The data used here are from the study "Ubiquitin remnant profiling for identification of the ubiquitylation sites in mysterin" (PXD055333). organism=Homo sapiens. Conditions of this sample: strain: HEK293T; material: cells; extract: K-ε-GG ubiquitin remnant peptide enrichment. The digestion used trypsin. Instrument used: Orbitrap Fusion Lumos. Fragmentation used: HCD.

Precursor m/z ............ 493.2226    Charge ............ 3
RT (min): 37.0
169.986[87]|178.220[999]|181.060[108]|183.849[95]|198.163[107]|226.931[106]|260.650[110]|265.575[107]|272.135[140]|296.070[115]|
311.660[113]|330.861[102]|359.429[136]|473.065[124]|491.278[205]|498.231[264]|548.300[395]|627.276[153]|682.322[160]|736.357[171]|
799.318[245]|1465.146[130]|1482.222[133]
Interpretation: RDPEEDGMMK(gg)R
Confidence: 99%
Also possible: none
Chemical formula: C57H96N20O22S2 | Monoisotopic mass: 1476.6449 Da | Cleavages seen: 6 of 10 | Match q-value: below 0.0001 | Protein's organism: Homo sapiens | Observed mass: 1476.646 Da | Residues the ladder does not order: R1-D2, P3-E4, M9-R11
Assignments:
b2: 272.135
b4: 498.231
y3: 548.300
b5: 627.276
y5: 736.357
b7: 799.318